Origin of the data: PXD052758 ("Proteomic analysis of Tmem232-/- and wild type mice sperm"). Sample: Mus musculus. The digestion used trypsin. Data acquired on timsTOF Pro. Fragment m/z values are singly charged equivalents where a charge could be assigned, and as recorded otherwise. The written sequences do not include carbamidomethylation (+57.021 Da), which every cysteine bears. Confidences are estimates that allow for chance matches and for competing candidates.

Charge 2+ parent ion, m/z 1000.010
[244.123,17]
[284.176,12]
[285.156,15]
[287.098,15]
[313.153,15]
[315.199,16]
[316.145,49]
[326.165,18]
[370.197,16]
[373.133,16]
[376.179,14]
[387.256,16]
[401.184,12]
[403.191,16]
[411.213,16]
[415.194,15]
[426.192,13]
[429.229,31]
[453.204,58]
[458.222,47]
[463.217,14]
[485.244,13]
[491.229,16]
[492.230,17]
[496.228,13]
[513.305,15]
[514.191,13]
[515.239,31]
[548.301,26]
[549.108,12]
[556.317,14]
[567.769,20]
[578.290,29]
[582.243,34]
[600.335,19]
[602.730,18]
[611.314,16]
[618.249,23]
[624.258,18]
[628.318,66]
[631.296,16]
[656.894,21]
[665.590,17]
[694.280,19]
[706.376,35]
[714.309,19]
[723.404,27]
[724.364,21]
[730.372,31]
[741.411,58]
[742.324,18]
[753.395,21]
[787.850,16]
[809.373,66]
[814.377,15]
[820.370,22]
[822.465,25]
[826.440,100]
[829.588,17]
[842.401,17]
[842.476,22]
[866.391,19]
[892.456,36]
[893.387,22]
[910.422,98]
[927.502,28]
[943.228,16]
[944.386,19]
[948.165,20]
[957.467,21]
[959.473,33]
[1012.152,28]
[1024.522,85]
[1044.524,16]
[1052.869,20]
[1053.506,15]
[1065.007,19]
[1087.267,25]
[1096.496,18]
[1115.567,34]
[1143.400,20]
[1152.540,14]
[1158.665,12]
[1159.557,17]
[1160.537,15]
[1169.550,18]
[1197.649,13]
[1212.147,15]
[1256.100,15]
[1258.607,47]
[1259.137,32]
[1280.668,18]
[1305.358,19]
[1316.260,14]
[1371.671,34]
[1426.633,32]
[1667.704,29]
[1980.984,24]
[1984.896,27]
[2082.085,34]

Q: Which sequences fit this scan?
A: NTLEGLLVDSMPSPEQLR
Match confidence: 98%

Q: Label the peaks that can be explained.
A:
458.222: b4
515.239: b5
600.335: a6
611.314: b6-NH3
628.318: b6
723.404: b7-H2O
741.411: b7
822.465: b8-H2O
826.440: y7
892.456: y16++
957.467: y8
1024.522: b10-H2O
1044.524: y9
1159.557: y10
1258.607: y11
1371.671: y12

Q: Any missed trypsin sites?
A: No site was missed.

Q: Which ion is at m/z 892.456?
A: m/z 892.456 is labelled y16++, which refers to the last 16 residues (LEGLLVDSMPSPEQLR), charge 2+.

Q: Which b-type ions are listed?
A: b4, b5, b6 and b7.

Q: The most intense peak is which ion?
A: m/z 826.440 is due to y7, that is, the last 7 residues (PSPEQLR), charge 1+.